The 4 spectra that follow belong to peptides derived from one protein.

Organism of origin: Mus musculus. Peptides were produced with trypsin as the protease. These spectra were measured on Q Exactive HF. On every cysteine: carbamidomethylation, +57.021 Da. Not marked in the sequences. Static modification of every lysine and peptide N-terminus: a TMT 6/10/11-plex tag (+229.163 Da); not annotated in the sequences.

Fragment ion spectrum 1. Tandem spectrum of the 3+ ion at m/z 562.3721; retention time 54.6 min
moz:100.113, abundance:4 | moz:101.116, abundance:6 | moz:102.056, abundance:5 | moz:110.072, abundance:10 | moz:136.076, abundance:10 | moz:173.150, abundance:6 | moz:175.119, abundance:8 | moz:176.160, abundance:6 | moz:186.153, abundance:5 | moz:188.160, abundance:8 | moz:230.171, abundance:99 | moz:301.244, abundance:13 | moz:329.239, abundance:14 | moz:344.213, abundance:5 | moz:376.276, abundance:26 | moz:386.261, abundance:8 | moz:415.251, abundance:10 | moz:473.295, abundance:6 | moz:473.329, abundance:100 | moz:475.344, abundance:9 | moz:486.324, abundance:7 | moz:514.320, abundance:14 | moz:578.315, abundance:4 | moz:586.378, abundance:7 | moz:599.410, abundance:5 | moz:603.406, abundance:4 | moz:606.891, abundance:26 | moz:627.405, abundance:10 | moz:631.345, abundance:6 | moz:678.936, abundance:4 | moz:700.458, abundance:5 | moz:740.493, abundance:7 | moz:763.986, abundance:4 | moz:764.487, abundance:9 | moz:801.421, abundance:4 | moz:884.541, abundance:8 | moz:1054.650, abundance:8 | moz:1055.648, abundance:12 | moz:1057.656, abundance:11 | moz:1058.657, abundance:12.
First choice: VGQLLKDPK
How sure: 0.99
Alternative assignments: none close
Ions assigned:
moz:100.113, abundance:4, annotation:? | moz:101.116, abundance:6, annotation:? | moz:102.056, abundance:5, annotation:? | moz:110.072, abundance:10, annotation:? | moz:136.076, abundance:10, annotation:? | moz:173.150, abundance:6, annotation:? | moz:175.119, abundance:8, annotation:? | moz:176.160, abundance:6, annotation:? | moz:186.153, abundance:5, annotation:? | moz:188.160, abundance:8, annotation:? | moz:230.171, abundance:99, annotation:intact tag | moz:301.244, abundance:13, annotation:a1 | moz:329.239, abundance:14, annotation:b1 | moz:344.213, abundance:5, annotation:? | moz:376.276, abundance:26, annotation:y1 | moz:386.261, abundance:8, annotation:b2 | moz:415.251, abundance:10, annotation:? | moz:473.295, abundance:6, annotation:KD internal | moz:473.329, abundance:100, annotation:y2 | moz:475.344, abundance:9, annotation:? | moz:486.324, abundance:7, annotation:a3 | moz:514.320, abundance:14, annotation:b3 | moz:578.315, abundance:4, annotation:? | moz:586.378, abundance:7, annotation:LKD internal | moz:599.410, abundance:5, annotation:a4 | moz:603.406, abundance:4, annotation:? | moz:606.891, abundance:26, annotation:b7^2+ | moz:627.405, abundance:10, annotation:b4 | moz:631.345, abundance:6, annotation:? | moz:678.936, abundance:4, annotation:y8^2+ | moz:700.458, abundance:5, annotation:? | moz:740.493, abundance:7, annotation:b5 | moz:763.986, abundance:4, annotation:? | moz:764.487, abundance:9, annotation:? | moz:801.421, abundance:4, annotation:? | moz:884.541, abundance:8, annotation:? | moz:1054.650, abundance:8, annotation:? | moz:1055.648, abundance:12, annotation:? | moz:1057.656, abundance:11, annotation:? | moz:1058.657, abundance:12, annotation:?.

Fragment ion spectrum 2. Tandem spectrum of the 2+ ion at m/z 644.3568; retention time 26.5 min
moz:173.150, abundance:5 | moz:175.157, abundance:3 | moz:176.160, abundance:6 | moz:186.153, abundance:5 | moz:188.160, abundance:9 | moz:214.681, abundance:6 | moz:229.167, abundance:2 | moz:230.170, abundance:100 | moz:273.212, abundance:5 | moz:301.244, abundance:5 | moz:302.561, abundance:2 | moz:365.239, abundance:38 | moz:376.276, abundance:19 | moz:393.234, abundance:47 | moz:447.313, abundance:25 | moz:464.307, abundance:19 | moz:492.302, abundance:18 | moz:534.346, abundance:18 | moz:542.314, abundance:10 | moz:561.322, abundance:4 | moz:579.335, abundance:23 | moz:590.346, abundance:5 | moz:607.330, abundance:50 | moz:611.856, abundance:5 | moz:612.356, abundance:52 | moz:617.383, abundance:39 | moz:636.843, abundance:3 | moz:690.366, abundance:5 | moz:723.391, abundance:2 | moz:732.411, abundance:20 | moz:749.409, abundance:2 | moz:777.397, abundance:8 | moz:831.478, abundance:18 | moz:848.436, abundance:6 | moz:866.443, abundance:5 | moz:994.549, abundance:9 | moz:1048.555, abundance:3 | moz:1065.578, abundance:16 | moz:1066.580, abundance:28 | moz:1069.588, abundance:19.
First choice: YVDM[Oxidation]SAK
How sure: 0.99
Alternative assignments: none close
Ions assigned:
moz:173.150, abundance:5, annotation:? | moz:175.157, abundance:3, annotation:? | moz:176.160, abundance:6, annotation:? | moz:186.153, abundance:5, annotation:? | moz:188.160, abundance:9, annotation:? | moz:214.681, abundance:6, annotation:? | moz:229.167, abundance:2, annotation:? | moz:230.170, abundance:100, annotation:intact tag | moz:273.212, abundance:5, annotation:? | moz:301.244, abundance:5, annotation:? | moz:302.561, abundance:2, annotation:? | moz:365.239, abundance:38, annotation:a1 | moz:376.276, abundance:19, annotation:y1 | moz:393.234, abundance:47, annotation:b1 | moz:447.313, abundance:25, annotation:y2 | moz:464.307, abundance:19, annotation:a2 | moz:492.302, abundance:18, annotation:b2 | moz:534.346, abundance:18, annotation:y3 | moz:542.314, abundance:10, annotation:? | moz:561.322, abundance:4, annotation:? | moz:579.335, abundance:23, annotation:a3 | moz:590.346, abundance:5, annotation:? | moz:607.330, abundance:50, annotation:b3 | moz:611.856, abundance:5, annotation:? | moz:612.356, abundance:52, annotation:precursor-64^2+ | moz:617.383, abundance:39, annotation:y4-64 | moz:636.843, abundance:3, annotation:? | moz:690.366, abundance:5, annotation:b4-64 | moz:723.391, abundance:2, annotation:? | moz:732.411, abundance:20, annotation:y5-64 | moz:749.409, abundance:2, annotation:? | moz:777.397, abundance:8, annotation:b5-64 | moz:831.478, abundance:18, annotation:y6-64 | moz:848.436, abundance:6, annotation:b6-64 | moz:866.443, abundance:5, annotation:? | moz:994.549, abundance:9, annotation:? | moz:1048.555, abundance:3, annotation:? | moz:1065.578, abundance:16, annotation:? | moz:1066.580, abundance:28, annotation:? | moz:1069.588, abundance:19, annotation:?.

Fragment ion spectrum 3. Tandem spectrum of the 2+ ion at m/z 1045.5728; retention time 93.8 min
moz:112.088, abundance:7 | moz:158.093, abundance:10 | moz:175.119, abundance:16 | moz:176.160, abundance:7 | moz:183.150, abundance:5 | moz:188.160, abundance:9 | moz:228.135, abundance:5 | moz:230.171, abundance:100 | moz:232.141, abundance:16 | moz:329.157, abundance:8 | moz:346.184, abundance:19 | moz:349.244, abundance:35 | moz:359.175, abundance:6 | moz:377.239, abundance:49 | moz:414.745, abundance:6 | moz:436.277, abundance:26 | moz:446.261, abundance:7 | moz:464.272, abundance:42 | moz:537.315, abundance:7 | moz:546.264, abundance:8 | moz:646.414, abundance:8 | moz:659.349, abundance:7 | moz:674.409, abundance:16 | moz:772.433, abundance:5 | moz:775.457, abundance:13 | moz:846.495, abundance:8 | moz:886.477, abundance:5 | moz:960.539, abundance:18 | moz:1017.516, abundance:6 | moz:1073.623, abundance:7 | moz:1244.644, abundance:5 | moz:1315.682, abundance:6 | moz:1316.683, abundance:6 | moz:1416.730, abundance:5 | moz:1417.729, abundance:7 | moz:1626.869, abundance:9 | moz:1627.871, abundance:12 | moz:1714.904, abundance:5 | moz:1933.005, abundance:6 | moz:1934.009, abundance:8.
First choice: FSPLTANLMNLLAENGR
How sure: 0.99
Alternative assignments: none close
Ions assigned:
moz:112.088, abundance:7, annotation:imm. R-17 | moz:158.093, abundance:10, annotation:y1-17 | moz:175.119, abundance:16, annotation:y1 | moz:176.160, abundance:7, annotation:? | moz:183.150, abundance:5, annotation:? | moz:188.160, abundance:9, annotation:? | moz:228.135, abundance:5, annotation:NL internal | moz:230.171, abundance:100, annotation:intact tag | moz:232.141, abundance:16, annotation:y2 | moz:329.157, abundance:8, annotation:y3-17 | moz:346.184, abundance:19, annotation:y3 | moz:349.244, abundance:35, annotation:a1 | moz:359.175, abundance:6, annotation:NLM internal | moz:377.239, abundance:49, annotation:b1 | moz:414.745, abundance:6, annotation:? | moz:436.277, abundance:26, annotation:a2 | moz:446.261, abundance:7, annotation:b2-18 | moz:464.272, abundance:42, annotation:b2 | moz:537.315, abundance:7, annotation:? | moz:546.264, abundance:8, annotation:y5 | moz:646.414, abundance:8, annotation:a4 | moz:659.349, abundance:7, annotation:y6 | moz:674.409, abundance:16, annotation:b4 | moz:772.433, abundance:5, annotation:y7 | moz:775.457, abundance:13, annotation:b5 | moz:846.495, abundance:8, annotation:b6 | moz:886.477, abundance:5, annotation:y8 | moz:960.539, abundance:18, annotation:b7 | moz:1017.516, abundance:6, annotation:y9 | moz:1073.623, abundance:7, annotation:b8 | moz:1244.644, abundance:5, annotation:y11 | moz:1315.682, abundance:6, annotation:y12 | moz:1316.683, abundance:6, annotation:y12 isotope | moz:1416.730, abundance:5, annotation:y13 | moz:1417.729, abundance:7, annotation:y13 isotope | moz:1626.869, abundance:9, annotation:y15 | moz:1627.871, abundance:12, annotation:y15 isotope | moz:1714.904, abundance:5, annotation:? | moz:1933.005, abundance:6, annotation:? | moz:1934.009, abundance:8, annotation:?.

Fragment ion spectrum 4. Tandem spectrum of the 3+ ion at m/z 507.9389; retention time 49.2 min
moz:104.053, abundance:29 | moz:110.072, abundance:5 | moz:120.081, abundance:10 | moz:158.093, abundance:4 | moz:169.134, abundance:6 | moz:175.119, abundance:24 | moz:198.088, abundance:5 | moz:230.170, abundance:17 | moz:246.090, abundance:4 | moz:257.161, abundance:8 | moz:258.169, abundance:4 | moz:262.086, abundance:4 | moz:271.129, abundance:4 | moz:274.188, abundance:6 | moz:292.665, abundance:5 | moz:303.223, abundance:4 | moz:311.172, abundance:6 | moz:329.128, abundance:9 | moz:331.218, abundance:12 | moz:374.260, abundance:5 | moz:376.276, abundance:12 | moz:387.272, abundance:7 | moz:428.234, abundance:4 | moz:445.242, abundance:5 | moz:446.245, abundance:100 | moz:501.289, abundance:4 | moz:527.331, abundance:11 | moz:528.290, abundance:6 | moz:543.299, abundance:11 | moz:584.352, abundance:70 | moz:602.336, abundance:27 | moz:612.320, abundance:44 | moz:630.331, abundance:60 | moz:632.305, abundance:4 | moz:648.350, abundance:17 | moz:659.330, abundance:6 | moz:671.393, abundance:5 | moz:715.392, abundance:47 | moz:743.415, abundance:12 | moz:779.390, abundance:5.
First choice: TDPSIMGGM[Oxidation]IVR
How sure: 0.95
Alternative assignments: none close
Ions assigned:
moz:104.053, abundance:29, annotation:imm. M | moz:110.072, abundance:5, annotation:? | moz:120.081, abundance:10, annotation:? | moz:158.093, abundance:4, annotation:y1-17 | moz:169.134, abundance:6, annotation:? | moz:175.119, abundance:24, annotation:y1 | moz:198.088, abundance:5, annotation:? | moz:230.170, abundance:17, annotation:intact tag | moz:246.090, abundance:4, annotation:MGG internal | moz:257.161, abundance:8, annotation:y2-17 | moz:258.169, abundance:4, annotation:? | moz:262.086, abundance:4, annotation:GGM[Oxidation] internal | moz:271.129, abundance:4, annotation:? | moz:274.188, abundance:6, annotation:y2 | moz:292.665, abundance:5, annotation:? | moz:303.223, abundance:4, annotation:a1 | moz:311.172, abundance:6, annotation:? | moz:329.128, abundance:9, annotation:? | moz:331.218, abundance:12, annotation:b1 | moz:374.260, abundance:5, annotation:? | moz:376.276, abundance:12, annotation:? | moz:387.272, abundance:7, annotation:y3 | moz:428.234, abundance:4, annotation:b2-18 | moz:445.242, abundance:5, annotation:? | moz:446.245, abundance:100, annotation:b2 | moz:501.289, abundance:4, annotation:? | moz:527.331, abundance:11, annotation:y5-64 | moz:528.290, abundance:6, annotation:? | moz:543.299, abundance:11, annotation:b3 | moz:584.352, abundance:70, annotation:y6-64 | moz:602.336, abundance:27, annotation:a4 | moz:612.320, abundance:44, annotation:b4-18 | moz:630.331, abundance:60, annotation:b4 | moz:632.305, abundance:4, annotation:? | moz:648.350, abundance:17, annotation:y6 | moz:659.330, abundance:6, annotation:? | moz:671.393, abundance:5, annotation:? | moz:715.392, abundance:47, annotation:y7-64 | moz:743.415, abundance:12, annotation:b5 | moz:779.390, abundance:5, annotation:y7.

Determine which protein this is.
ATP synthase peripheral stalk subunit OSCP, mitochondrial (Atp5po, Q9DB20).

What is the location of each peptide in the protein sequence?
VGQLLKDPK (65-73), FSPLTANLMNLLAENGR (101-117), TDPSIMGGMIVR (177-188), YVDMSAK (193-199).

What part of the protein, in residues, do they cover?
The covered part amounts to 45 of 213 residues (21%).